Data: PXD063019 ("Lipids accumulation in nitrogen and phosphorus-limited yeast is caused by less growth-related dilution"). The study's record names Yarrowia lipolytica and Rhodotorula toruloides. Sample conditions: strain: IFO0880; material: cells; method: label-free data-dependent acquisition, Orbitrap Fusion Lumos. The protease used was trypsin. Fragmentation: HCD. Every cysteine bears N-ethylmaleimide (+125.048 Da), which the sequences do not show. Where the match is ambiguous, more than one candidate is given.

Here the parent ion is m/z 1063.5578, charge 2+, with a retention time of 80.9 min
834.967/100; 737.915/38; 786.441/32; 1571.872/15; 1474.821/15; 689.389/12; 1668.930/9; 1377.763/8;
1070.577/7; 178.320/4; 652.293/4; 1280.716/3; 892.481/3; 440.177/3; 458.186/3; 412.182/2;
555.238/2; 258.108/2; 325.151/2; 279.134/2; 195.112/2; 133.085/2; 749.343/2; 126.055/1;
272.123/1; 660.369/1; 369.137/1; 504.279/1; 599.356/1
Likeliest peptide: EAAADPPPPPLPALEGVVTER
Estimated confidence: 99%
Other possibilities: nothing close
Mods: none
Theoretical neutral mass: 2125.1055 Da
Mass error: -2.1 ppm
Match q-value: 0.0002
Organism: Rhodotorula toruloides
Observed mass: 2125.101 Da
Annotated peaks: 834.967 is y16 2+; 737.915 is y14 2+; 786.441 is y15 2+; 1571.872 is y15; 1474.821 is y14; 689.389 is y13 2+; 1668.930 is y16; 1377.763 is y13; 1070.577 is y10; 652.293 is b7; 1280.716 is y12; 892.481 is y17 2+; 440.177 is b5-H2O; 458.186 is b5; 555.238 is b6; 258.108 is internal AAD; 325.151 is b4-H2O; 195.112 is internal PP; 749.343 is b8; 272.123 is b3; 660.369 is y6; 504.279 is y4; 599.356 is internal PPPPPL